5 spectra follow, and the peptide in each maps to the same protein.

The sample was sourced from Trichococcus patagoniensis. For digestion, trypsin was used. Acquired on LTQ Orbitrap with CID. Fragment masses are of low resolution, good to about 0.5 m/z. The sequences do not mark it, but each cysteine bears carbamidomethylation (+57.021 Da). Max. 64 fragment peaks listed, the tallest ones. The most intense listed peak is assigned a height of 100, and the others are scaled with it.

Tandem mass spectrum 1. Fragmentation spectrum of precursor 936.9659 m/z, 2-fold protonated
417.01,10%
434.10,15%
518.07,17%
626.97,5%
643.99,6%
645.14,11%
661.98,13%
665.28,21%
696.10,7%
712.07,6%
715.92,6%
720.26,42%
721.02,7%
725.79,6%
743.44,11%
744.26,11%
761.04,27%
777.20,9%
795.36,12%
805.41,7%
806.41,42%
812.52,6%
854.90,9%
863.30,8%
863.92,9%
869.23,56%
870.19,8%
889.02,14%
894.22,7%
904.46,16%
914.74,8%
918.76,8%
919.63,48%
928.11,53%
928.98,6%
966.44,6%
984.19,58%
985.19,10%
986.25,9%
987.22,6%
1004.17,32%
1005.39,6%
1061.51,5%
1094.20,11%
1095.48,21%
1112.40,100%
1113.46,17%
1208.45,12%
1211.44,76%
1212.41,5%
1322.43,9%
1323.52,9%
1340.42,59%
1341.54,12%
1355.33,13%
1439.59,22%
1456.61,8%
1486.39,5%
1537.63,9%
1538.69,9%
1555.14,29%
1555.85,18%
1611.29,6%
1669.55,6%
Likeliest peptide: FNGDVEVKDGFFTVNGK (prob. 0.99)
Peak labels: y5 518.07, y6 665.28, y8 869.23, y9 984.19, y10 1112.40, y11 1211.44, y12 1340.42, y13 1439.59, y13++ 720.26, y15++ 806.41, y16++ 863.30, b4 434.10, b6 661.98, b7 761.04, b8 889.02, b9 1004.17, b10 1061.51, b11 1208.45, b12 1355.33, b13 1456.61, b15 1669.55, y9-H2O 966.44, y12-H2O 1322.43, b6-H2O 643.99, b6-NH3 645.14, b7-NH3 744.26, y4 or b4-NH3 417.01, b14-H2O or y14-NH3 1537.63, p-H2O++ 928.11, y8 M+1 870.19, y9 M+1 985.19, y10 M+1 1113.46, y11 M+1 1212.41, y12-H2O M+1 1323.52, y12 M+1 1341.54

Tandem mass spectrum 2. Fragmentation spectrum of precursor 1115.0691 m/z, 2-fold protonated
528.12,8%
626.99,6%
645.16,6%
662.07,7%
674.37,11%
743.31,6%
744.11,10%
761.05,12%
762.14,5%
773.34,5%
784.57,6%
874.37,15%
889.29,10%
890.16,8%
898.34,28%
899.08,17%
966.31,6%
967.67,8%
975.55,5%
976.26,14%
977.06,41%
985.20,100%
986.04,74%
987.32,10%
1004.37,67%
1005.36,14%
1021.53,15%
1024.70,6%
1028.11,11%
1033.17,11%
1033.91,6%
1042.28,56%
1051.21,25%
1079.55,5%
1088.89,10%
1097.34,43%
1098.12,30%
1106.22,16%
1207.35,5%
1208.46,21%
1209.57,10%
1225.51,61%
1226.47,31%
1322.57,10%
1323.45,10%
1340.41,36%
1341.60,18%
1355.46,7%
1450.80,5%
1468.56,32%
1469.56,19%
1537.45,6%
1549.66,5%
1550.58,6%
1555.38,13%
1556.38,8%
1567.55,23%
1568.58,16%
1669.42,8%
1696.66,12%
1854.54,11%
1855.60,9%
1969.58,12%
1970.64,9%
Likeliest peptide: FNGDVEVKDGFFTVNGKDIK (prob. 0.99)
Peak labels: y6 674.37, y7 773.34, y8 874.37, y9 1021.53, y11 1225.51, y12 1340.41, y13 1468.56, y14 1567.55, y14++ 784.57, y15 1696.66, y16++ 898.34, b6 662.07, b7 761.05, b8 889.29, b9 1004.37, b11 1208.46, b12 1355.46, b14 1555.38, b15 1669.42, b17 1854.54, b18 1969.58, b18++ 985.20, b19++ 1042.28, y11-H2O 1207.35, y12-H2O 1322.57, y13-H2O 1450.80, y14-H2O 1549.66, y14-NH3 1550.58, y18-H2O++ 975.55, b6-NH3 645.16, b7-H2O 743.31, b7-NH3 744.11, b9-NH3 987.32, b14-H2O 1537.45, a9 976.26, p-H2O++ 1106.22, b7 M+1 762.14, b9 M+1 1005.36, b11 M+1 1209.57, y11 M+1 1226.47, y12-H2O M+1 1323.45, y12 M+1 1341.60, y13 M+1 1469.56, b14 M+1 1556.38, y14 M+1 1568.58, b17 M+1 1855.60, b18 M+1 1970.64

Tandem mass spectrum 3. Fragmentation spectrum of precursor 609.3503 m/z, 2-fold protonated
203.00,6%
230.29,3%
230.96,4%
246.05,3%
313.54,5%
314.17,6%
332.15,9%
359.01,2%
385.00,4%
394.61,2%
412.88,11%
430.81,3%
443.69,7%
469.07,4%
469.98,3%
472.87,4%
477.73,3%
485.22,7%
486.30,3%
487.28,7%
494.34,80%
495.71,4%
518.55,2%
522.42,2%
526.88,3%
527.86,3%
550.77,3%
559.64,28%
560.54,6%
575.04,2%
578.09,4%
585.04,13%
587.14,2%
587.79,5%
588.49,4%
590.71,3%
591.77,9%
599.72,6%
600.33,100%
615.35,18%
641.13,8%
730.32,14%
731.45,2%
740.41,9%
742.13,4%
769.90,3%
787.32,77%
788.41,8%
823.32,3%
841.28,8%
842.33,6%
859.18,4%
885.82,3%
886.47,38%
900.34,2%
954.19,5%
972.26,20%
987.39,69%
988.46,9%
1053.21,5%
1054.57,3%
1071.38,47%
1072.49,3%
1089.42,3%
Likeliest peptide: VMTVGDKQLVK (prob. 0.99)
Peak labels: y2 246.05, y3 359.01, y4 487.28, y5 615.35, y6 730.32, y7 787.32, y8 886.47, y9 987.39, y9++ 494.34, y10++ 559.64, b2 230.96, b3 332.15, b8 859.18, b9 972.26, b10 1071.38, b3-H2O 314.17, b4-H2O 412.88, b6-H2O 585.04, b8-H2O 841.28, b10-NH3 1054.57, a2 203.00, p-H2O++ 600.33, y7 M+1 788.41, y9 M+1 988.46, b10 M+1 1072.49

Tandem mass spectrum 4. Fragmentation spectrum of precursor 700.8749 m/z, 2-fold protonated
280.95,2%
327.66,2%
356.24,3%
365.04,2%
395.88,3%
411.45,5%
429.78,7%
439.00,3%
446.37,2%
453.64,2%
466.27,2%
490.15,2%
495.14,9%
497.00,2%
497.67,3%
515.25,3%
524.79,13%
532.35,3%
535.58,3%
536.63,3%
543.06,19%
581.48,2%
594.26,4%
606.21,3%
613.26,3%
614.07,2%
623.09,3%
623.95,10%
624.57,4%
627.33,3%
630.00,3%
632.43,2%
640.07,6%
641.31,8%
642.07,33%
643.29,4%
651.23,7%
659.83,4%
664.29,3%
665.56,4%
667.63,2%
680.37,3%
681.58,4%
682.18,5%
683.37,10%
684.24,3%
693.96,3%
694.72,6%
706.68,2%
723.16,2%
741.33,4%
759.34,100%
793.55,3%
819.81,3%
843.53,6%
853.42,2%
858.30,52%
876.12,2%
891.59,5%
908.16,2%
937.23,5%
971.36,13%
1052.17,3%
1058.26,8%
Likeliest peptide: AAAESIVPNTTGAAK (prob. 0.99)
Peak labels: y8 759.34, y9 858.30, y10 971.36, b6 543.06, b7 642.07, b6-H2O 524.79, b7-H2O 623.95, b10-NH3 937.23

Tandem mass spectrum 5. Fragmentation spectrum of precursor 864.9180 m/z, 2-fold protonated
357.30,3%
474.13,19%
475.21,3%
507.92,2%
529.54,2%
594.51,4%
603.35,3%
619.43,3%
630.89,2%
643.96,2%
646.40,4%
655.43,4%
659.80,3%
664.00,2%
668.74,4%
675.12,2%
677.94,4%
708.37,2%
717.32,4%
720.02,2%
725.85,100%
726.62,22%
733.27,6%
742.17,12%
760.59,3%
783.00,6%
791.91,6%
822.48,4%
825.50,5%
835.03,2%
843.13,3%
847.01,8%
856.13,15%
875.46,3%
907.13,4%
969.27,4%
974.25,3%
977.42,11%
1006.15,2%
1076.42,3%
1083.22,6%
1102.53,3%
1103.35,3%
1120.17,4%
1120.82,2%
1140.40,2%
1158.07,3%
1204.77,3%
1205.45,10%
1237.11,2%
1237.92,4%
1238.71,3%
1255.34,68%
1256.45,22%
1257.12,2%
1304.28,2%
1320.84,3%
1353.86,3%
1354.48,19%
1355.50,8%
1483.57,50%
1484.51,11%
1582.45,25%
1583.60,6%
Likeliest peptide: YDTTQGRFNGDVEVK (prob. 0.99)
Peak labels: y4 474.13, y13++ 725.85, b8 969.27, b9 1083.22, b10 1140.40, b11 1255.34, b12 1354.48, b13 1483.57, b14 1582.45, y10-H2O 1102.53, y10-NH3 1103.35, y7-H2O or b13++ 742.17, y4 M+1 475.21, b11 M+1 1256.45, b12 M+1 1355.50, b13 M+1 1484.51, b14 M+1 1583.60

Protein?
Glyceraldehyde-3-phosphate dehydrogenase (C8U37_105161, A0A2T5IN64).

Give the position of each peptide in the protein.
YDTTQGRFNGDVEVK (47-61), FNGDVEVKDGFFTVNGK (54-70), FNGDVEVKDGFFTVNGKDIK (54-73), AAAESIVPNTTGAAK (201-215), VMTVGDKQLVK (298-308).

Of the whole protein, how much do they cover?
53 of 333 residues (16%).